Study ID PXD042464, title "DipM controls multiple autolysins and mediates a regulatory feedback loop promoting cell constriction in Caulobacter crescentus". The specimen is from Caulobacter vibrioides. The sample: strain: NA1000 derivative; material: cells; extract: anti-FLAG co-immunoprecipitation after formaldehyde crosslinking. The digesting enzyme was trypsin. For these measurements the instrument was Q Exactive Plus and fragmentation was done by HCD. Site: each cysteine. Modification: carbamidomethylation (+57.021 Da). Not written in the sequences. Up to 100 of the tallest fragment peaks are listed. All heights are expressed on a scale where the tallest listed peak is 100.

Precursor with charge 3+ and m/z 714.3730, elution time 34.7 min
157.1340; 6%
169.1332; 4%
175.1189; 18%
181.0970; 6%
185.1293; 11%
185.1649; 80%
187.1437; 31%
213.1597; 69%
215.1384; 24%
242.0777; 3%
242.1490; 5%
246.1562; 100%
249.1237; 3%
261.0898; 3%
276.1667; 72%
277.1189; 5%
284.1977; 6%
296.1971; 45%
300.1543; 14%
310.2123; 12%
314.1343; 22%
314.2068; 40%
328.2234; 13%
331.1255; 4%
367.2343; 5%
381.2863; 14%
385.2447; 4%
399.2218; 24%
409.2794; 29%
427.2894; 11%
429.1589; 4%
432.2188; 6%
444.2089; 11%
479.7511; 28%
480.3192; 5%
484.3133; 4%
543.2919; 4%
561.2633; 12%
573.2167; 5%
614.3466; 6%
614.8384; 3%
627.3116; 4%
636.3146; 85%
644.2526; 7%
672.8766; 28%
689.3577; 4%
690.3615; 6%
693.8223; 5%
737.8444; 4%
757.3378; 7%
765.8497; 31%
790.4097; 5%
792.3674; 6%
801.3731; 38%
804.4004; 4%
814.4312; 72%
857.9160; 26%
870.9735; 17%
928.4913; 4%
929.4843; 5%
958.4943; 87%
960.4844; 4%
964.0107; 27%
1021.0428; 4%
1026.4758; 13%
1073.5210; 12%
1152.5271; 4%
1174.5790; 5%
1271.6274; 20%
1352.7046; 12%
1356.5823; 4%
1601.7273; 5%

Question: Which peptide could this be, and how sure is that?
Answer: VLTIIAGSDPTDPATKEADAR [near certain, 99%]

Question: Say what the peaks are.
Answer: 246.1562 [y2], 958.4943 [y9], 636.3146 [y12 2+], 185.1649 [a2], 213.1597 [b2], 296.1971 [b3-H2O], 314.2068 [b3], 801.3731 [y16 2+], 765.8497 [y15 2+], 187.1437 [LT-CO internal], 409.2794 [b4-H2O], 479.7511 [y9 2+], 857.9160 [y17 2+], 215.1384 [LT internal], 314.1343 [DPT internal], 1271.6274 [y12], 175.1189 [y1], 328.2234 [LTI internal], 1073.5210 [y10], 561.2633 [y5], 310.2123 [LTI-H2O internal], 185.1293 [IA internal], 427.2894 [b4], 444.2089 [KEAD internal], 757.3378 [y15-NH3 2+], 157.1340 [IA-CO internal], 181.0970 [y3 2+], 432.2188 [y4], 792.3674 [y16-H2O 2+], 693.8223 [y13 2+], 790.4097 [y7], 1601.7273 [y16], 242.1490 [IAG internal], 1174.5790 [y11], 689.3577 [y6], 627.3116 [y12-H2O 2+], 331.1255 [AGSD internal], 429.1589 [DPTD internal]